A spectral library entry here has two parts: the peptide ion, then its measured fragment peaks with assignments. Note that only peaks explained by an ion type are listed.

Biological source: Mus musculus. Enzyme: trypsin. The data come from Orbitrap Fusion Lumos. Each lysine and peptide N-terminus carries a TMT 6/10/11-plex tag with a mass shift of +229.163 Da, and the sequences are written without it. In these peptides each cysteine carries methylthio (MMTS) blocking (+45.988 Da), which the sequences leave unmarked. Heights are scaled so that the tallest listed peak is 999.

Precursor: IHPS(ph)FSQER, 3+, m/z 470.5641
110.071:277 = imm H
120.081:54 = imm F
175.119:219 = y1
230.170:477 = tag ion
240.660:86 = b2 2+
315.259:409 = a1
323.697:174 = b4-H3PO4 2+
343.254:999 = b1
416.701:56 = y7-H3PO4 2+
432.220:74 = y3
437.905:281 = precursor-H3PO4 3+
452.318:320 = a2
465.689:54 = y7 2+
480.313:987 = b2
519.251:336 = y4
666.320:309 = y5
735.341:495 = y6-H3PO4
832.394:237 = y7-H3PO4
Reliability: 99%

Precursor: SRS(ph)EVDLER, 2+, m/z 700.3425
112.087:17 = imm R-NH3
175.119:93 = y1
230.170:30 = tag ion
399.235:11 = y3-H2O
417.246:143 = y3
443.235:20 = b6-H3PO4 2+
473.303:25 = b2
492.223:11 = b6 2+
542.325:20 = b3-H3PO4
651.354:999 = precursor-H3PO4 2+
671.368:12 = b4-H3PO4
691.338:20 = precursor-H2O 2+
691.830:21 = precursor-NH3 2+
760.383:21 = y6
829.405:34 = y7-H3PO4
885.462:76 = b6-H3PO4
983.438:20 = b6
1127.585:36 = b8-H3PO4
Reliability: 98%

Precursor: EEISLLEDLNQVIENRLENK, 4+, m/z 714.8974
230.170:195 = tag ion
501.798:217 = y6 2+
566.320:212 = y7 2+
601.340:212 = b3
622.862:789 = y8 2+
670.361:356 = b4-H2O
672.396:606 = y9 2+
688.371:631 = b4
736.425:361 = y10 2+
783.445:204 = b5-H2O
793.446:687 = y11 2+
801.455:999 = b5
907.501:230 = y13 2+
914.539:302 = b6
972.022:222 = y14 2+
1158.608:440 = b8
Reliability: 99%